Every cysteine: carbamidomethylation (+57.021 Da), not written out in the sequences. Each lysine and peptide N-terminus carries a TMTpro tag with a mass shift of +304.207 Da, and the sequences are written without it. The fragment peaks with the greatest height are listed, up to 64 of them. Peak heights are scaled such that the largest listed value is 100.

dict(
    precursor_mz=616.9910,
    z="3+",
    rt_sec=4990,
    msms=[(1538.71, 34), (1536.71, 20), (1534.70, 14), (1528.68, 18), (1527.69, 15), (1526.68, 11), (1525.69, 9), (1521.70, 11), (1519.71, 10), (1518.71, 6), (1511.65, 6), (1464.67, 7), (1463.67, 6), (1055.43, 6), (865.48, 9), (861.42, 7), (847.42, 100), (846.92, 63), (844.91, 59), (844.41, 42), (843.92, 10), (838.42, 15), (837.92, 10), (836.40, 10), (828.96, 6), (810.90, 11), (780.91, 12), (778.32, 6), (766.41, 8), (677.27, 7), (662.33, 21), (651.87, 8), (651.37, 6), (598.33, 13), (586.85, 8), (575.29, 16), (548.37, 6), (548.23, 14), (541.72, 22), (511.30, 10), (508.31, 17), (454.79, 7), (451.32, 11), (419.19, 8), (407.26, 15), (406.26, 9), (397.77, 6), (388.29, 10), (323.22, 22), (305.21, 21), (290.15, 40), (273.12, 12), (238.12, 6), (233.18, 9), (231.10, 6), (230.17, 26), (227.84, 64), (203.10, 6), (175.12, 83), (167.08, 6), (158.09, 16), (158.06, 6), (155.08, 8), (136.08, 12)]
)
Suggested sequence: GKNYTEEEDR
Confidence in the match: high
Molecular formula: C66[13C]14H127N17[15N]4O28
Error: +0.1 ppm
Cleavages seen: 8 of 9
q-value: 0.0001
Order not fixed by the main ion series: G1-K2
Peak identities: 175.12 y1, 290.15 y2, 305.21 whole tag, 158.09 y1-NH3, 838.42 b9++ iso1, 548.23 y4, 273.12 y2-NH3, 136.08 Imm-Y, 837.92 b9++, 586.85 b5++, 419.19 y3, 651.87 b6++ iso1, 454.79 b3++, 677.27 y5, 397.77 b2++, 778.32 y6, 651.37 b6++, 1055.43 y8

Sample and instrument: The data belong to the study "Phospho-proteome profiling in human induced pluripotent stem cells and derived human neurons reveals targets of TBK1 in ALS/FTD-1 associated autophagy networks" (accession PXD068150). The specimen is from Homo sapiens. Recorded for this sample: method: TMTpro 18-plex, Orbitrap HCD MS2. Digestion: trypsin. Fragmentation was done with HCD.